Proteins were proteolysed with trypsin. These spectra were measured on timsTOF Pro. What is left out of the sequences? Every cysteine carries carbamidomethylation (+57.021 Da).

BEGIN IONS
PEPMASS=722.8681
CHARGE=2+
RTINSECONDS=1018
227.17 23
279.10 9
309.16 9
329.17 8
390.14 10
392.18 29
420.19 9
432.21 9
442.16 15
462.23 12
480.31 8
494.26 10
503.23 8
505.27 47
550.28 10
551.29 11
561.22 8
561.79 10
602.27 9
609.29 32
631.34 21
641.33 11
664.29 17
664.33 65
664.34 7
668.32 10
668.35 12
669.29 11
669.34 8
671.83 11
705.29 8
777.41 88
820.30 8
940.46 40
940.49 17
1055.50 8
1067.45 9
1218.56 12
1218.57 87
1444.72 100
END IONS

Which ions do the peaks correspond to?
ion	m/z
y5+	550.28
y6+	664.33
y7+	777.41
y8+	940.46
y9+	1055.50
y10+	1218.56
b2+	227.17
b4+	505.27
b5+	668.32
y4-NH3+	432.21
y8-NH3++	462.23
precursor+	1444.72
internal-LYD	392.18
internal-YDY	442.16

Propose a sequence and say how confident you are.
{"LLYDYLNTNSTK": "99%"}

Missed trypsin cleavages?
No.

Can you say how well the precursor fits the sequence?
Using the theoretical m/z of 722.8696, one obtains an error of -2.0 ppm.